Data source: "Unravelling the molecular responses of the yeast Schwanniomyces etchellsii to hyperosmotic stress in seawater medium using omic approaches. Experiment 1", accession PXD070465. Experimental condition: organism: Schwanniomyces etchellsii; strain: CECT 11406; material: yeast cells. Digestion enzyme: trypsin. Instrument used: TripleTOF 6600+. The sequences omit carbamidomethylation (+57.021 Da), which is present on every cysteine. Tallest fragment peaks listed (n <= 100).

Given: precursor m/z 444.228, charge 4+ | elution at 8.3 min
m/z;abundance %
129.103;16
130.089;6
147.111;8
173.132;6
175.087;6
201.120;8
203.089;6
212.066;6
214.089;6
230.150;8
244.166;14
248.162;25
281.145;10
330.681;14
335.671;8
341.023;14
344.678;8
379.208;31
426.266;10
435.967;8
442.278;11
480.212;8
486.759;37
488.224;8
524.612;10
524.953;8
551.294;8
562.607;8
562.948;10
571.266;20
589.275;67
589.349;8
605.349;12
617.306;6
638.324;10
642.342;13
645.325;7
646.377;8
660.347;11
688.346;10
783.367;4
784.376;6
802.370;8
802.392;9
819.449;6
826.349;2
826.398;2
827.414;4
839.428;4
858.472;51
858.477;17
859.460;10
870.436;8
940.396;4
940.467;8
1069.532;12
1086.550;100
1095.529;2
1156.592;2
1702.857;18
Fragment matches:
147.111 y1 +K
248.162 y2 +T
646.377 y5 +REL
858.472 y7 +PD
486.759 y8 2+ +N
1086.550 y9 +N
524.612 y13 3+
1702.857 y14 +M
203.089 b2 +AM
488.224 b4 +RE
589.275 b5 +T
688.346 b6 +V
344.678 b6 2+
802.392 b7 +N
129.103 y1-H2O
130.089 y1-NH3
230.150 y2-H2O
1069.532 y9-NH3
571.266 b5-H2O
335.671 b6-H2O 2+
784.376 b7-H2O
175.087 a2
660.347 a6
Call: AMRETVNNPDRELTK - 0.99
PTMs: none | Molecular formula: C72H124N24O26S | Bond coverage: 10 of 14 | Measured neutral mass: 1772.883 Da